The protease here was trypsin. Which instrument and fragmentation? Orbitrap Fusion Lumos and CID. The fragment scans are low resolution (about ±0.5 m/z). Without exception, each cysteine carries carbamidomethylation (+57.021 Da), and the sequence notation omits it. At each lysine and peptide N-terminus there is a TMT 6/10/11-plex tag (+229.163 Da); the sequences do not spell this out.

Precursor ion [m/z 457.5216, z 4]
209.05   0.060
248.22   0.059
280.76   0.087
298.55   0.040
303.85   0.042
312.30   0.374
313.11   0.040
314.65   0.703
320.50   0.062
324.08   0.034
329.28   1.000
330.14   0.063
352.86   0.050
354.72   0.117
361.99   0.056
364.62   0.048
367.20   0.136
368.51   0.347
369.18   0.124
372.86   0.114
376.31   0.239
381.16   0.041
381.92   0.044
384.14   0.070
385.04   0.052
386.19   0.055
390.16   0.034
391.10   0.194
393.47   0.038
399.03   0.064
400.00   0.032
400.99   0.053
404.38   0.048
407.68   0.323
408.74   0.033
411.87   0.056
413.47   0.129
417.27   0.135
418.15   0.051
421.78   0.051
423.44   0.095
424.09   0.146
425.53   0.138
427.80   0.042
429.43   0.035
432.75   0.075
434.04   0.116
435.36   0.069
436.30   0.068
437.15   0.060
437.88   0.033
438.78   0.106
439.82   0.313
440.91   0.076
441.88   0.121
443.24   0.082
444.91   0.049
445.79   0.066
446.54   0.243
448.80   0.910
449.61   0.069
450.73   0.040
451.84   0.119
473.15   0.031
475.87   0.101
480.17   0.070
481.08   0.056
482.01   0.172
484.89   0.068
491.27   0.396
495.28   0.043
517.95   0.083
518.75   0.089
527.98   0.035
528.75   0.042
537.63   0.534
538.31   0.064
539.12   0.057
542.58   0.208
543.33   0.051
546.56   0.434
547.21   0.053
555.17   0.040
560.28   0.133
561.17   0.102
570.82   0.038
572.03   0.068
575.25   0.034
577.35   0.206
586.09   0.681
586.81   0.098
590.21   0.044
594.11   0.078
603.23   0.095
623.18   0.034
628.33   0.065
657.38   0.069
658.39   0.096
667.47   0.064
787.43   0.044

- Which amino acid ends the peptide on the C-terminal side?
  K, lysine.

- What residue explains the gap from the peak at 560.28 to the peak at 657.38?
  The step is 97.10; proline (P) has residue mass 97.05 and matches it.

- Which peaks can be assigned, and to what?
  [(280.76, "y3^2"), (312.30, "b3^2"), (329.28, "y4^2"), (367.20, "b1"), (372.86, "y5^2"), (376.31, "y1"), (391.10, "b8^3"), (423.44, "b9^3"), (495.28, "b2"), (542.58, "b7^2"), (546.56, "y8^2"), (560.28, "y3"), (586.09, "b8^2"), (603.23, "y9^2"), (657.38, "y4")]

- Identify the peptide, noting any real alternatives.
  HQQIPLHSPPSK
Reliability: very high

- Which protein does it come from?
  Polyhomeotic-like protein 3 (PHC3, Q8NDX5), residues 308 to 319.

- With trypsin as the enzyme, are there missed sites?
  It has none.

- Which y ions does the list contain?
  y1, y3, y4, y5, y8 and y9.

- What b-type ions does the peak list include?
  b1, b2, b3, b7, b8 and b9.